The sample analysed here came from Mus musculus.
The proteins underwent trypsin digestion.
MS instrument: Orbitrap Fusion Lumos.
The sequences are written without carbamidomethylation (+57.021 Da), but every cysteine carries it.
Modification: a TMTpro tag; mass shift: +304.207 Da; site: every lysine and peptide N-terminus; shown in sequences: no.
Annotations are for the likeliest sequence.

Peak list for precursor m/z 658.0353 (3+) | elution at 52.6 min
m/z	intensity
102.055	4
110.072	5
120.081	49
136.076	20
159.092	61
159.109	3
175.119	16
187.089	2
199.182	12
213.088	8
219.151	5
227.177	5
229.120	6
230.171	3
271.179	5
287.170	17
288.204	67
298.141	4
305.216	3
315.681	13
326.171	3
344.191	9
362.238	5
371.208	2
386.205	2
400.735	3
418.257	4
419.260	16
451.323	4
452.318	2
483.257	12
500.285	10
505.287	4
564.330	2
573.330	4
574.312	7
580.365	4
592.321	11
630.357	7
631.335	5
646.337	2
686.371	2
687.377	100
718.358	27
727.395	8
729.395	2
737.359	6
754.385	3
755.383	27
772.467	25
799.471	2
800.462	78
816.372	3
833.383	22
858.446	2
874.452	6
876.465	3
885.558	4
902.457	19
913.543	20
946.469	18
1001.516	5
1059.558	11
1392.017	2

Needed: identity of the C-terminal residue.
R, arginine.

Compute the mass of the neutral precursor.
Mass (neutral) 1971.084 Da, computed as (m/z − 1.00728) × 3.

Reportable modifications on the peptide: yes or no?
No.

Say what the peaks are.
175.12 [y1], 288.20 [y2], 500.29 [y4], 718.36 [y6], 833.38 [y7], 946.47 [y8], 1059.56 [y9], 362.24 [b1], 419.26 [b2], 573.33 [b4], 630.36 [b5], 687.38 [b6], 800.46 [b7], 913.54 [b8], 271.18 [y2-NH3], 386.21 [y3-NH3], 483.26 [y4-NH3], 772.47 [a7], 199.18 [int(LI-CO)], 213.09 [int(PD)], 227.18 [int(LI)], 229.12 [int(ID)], 326.17 [int(PDI)], 305.22 [intact tag]

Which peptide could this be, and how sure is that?
GGPGGGLIIIDSMPDIR
Confidence: confident

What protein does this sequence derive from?
Protein unc-13 homolog A (Unc13a, Q4KUS2), residues 488 to 504.

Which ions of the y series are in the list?
y1, y2, y4, y6, y7, y8 and y9.